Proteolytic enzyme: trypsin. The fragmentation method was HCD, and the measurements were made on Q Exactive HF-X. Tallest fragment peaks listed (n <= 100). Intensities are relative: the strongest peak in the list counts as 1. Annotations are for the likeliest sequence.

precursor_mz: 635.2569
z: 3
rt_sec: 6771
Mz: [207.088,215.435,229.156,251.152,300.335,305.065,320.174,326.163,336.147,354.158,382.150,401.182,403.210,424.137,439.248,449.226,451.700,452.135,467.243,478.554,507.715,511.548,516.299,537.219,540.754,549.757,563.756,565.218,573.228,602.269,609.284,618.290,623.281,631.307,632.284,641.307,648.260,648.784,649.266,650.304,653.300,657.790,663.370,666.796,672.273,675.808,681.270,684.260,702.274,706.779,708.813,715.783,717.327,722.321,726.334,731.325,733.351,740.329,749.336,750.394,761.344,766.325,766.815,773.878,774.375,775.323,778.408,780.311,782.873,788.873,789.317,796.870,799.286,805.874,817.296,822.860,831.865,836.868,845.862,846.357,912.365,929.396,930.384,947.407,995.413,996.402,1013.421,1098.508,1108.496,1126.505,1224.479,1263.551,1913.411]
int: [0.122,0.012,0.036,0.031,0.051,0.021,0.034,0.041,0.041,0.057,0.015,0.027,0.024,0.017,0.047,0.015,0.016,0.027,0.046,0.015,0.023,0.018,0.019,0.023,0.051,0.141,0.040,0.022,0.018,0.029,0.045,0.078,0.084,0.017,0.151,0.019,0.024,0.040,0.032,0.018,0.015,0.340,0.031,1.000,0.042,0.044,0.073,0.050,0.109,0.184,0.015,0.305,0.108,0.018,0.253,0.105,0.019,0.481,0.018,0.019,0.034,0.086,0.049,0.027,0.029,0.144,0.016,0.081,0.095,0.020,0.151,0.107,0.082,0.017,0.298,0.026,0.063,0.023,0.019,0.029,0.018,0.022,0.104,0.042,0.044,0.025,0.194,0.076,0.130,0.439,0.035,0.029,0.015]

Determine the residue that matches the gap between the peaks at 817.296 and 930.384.
The gap is 113.088, which matches leucine or isoleucine (L/I), residue mass 113.084.

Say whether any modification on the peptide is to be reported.
Yes - phosphorylation on T9 and phosphorylation on S12.

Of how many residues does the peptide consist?
15 residues.

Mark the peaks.
* 229.156 = y2
* 401.182 = b3
* 452.135 = internal HS(ph)F
* 563.756 = b10-H3PO4(2+)
* 565.218 = internal LHS(ph)F
* 632.284 = b11-H3PO4(2+)
* 672.273 = b11-H2O(2+)
* 681.270 = b11(2+)
* 684.260 = b6-H2O
* 702.274 = b6
* 715.783 = b12-H3PO4(2+)
* 789.317 = b13-H3PO4(2+)
* 799.286 = b7-H2O
* 817.296 = b7
* 845.862 = b14-H3PO4(2+)
* 846.357 = b14-H3PO4(2+)+i
* 912.365 = b8-H2O
* 930.384 = b8
* 1013.421 = b9-H3PO4
* 1126.505 = b10-H3PO4
* 1224.479 = b10
* 1263.551 = b11-H3PO4

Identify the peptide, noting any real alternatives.
EDREGDDLT(ph)LHS(ph)FLP
ID confidence: high

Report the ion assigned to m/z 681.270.
The annotation at m/z 681.270 is b11(2+), which stands for the first 11 residues (EDREGDDLTLH), charge 2+.

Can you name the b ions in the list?
b3, b6, b7, b8, b10 and b11.